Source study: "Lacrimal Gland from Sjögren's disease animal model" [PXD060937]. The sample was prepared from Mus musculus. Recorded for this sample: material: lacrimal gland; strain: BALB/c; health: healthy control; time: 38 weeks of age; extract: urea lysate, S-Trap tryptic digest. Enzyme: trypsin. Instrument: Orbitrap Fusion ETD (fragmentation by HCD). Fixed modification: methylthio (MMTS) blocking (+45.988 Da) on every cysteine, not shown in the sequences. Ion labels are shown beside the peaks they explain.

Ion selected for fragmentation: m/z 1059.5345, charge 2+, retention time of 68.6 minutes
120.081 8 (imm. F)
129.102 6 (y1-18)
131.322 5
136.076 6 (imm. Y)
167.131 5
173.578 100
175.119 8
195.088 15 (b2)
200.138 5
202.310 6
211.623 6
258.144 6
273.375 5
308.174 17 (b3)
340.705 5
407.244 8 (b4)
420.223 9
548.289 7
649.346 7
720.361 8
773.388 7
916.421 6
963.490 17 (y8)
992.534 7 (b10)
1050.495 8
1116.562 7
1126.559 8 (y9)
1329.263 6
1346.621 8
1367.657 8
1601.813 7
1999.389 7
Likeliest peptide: GHIVLAGMNVYPSEFENIK
Conf.: fairly confident, 90%
Formula: C96H148N24O28S | Precursor mass error: -3.4 ppm | Explained intensity: 27% | Bond coverage: 5 of 18 | From protein: Protein disulfide-isomerase A5 (Pdia5, Q921X9) | Position in protein: 199-217 | Organism: Mus musculus